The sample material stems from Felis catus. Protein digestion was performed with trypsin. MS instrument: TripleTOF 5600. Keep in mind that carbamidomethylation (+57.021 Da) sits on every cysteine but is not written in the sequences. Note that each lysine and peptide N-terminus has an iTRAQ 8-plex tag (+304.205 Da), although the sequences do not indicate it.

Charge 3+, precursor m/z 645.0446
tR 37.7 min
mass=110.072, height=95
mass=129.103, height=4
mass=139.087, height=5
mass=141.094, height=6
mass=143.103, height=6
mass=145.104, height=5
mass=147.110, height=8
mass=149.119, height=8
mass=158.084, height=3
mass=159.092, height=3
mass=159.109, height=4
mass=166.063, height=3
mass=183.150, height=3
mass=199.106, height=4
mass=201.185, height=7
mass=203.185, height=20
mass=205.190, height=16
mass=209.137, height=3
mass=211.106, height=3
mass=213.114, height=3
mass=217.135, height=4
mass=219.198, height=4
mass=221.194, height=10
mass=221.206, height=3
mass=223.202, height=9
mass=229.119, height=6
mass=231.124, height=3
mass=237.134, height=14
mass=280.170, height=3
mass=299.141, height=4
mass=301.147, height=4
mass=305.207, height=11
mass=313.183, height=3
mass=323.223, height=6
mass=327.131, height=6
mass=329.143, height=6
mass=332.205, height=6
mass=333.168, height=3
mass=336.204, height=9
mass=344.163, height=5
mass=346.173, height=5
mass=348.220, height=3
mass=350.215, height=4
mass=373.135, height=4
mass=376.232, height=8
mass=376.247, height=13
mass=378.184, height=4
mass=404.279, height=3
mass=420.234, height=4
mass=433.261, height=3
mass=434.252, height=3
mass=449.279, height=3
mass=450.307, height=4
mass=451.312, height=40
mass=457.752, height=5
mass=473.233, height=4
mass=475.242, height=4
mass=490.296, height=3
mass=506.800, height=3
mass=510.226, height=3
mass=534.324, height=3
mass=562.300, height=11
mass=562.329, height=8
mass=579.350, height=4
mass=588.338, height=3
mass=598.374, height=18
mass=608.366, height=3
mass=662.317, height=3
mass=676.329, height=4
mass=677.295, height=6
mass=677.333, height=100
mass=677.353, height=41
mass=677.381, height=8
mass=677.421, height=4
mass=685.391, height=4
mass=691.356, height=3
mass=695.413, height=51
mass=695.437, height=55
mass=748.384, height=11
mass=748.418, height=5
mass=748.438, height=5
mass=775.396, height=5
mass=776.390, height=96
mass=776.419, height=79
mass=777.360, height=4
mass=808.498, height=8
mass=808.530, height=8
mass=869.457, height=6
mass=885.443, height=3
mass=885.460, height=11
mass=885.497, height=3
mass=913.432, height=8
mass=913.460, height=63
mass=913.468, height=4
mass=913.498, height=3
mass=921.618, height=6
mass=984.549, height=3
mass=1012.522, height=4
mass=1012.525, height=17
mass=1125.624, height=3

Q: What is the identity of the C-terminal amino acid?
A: The residue is lysine (K).

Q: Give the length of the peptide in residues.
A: 12 residues in total.

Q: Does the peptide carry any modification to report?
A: None.

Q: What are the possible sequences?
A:
1. AGEDVHVLIPFK | 99%

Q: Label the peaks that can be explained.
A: 110.072 imm H, 336.204 int(VHV), 348.220 y(3)(2+), 350.215 int(HVL), 376.247 b(1), 451.312 y(1), 534.324 a(3), 677.333 b(4), 677.421 y(9)-18(2+), 695.437 y(3), 776.419 b(5), 808.530 y(4), 913.468 b(6), 921.618 y(5), 1012.525 b(7), 1125.624 b(8)

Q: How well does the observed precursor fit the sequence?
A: The m/z calculates to 645.0504, so the error is -9.0 ppm.